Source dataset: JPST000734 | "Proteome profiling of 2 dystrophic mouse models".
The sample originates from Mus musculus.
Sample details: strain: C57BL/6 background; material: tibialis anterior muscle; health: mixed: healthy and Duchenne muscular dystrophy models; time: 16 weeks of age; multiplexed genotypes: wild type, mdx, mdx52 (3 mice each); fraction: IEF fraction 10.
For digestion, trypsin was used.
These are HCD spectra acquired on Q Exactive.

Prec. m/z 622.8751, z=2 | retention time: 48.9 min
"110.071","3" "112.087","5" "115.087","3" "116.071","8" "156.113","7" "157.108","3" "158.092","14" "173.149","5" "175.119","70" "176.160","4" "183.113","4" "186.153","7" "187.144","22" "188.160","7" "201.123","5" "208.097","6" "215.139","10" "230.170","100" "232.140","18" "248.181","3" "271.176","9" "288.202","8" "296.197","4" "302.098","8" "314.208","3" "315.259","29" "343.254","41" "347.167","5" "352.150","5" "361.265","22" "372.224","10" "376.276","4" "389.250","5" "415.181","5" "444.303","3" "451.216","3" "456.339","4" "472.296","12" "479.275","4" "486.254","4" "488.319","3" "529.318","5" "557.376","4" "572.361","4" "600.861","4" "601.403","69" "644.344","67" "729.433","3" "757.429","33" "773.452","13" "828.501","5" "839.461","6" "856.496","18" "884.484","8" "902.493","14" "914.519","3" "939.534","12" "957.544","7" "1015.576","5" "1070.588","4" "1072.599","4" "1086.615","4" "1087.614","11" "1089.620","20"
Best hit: (tmt)-LQ(deam)GDLVTIR - secure
Calculated monoisotopic mass: 1243.7339 Da; Backbone bonds with an ion: 8 of 8; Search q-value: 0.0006; Measured neutral mass: 1243.736 Da; Order not shown by the fragments: none
Peaks accounted for: 230.170: intact tag; 175.119: y_1; 601.403: y_5; 644.344: b_4; 343.254: b_1; 757.429: b_5; 315.259: a_1; 187.144: int. TI-CO; 856.496: b_6; 902.493: y_8; 158.092: y_1-NH3; 773.452: y_7; 472.296: b_2; 939.534: b_7-H2O; 372.224: y_3-NH3; 215.139: int. TI; 271.176: y_2-NH3; 884.484: y_8-H2O; 302.098: int. Q(deam)GD; 288.202: y_2; 957.544: b_7; 389.250: y_3; 415.181: int. Q(deam)GDL; 828.501: a_6; 201.123: int. VT; 112.087: imm R-NH3; 529.318: b_3; 296.197: int. LVT-H2O; 183.113: int. VT-H2O; 488.319: y_4; 314.208: int. LVT; 444.303: a_2; 157.108: y_1-H2O; 729.433: a_5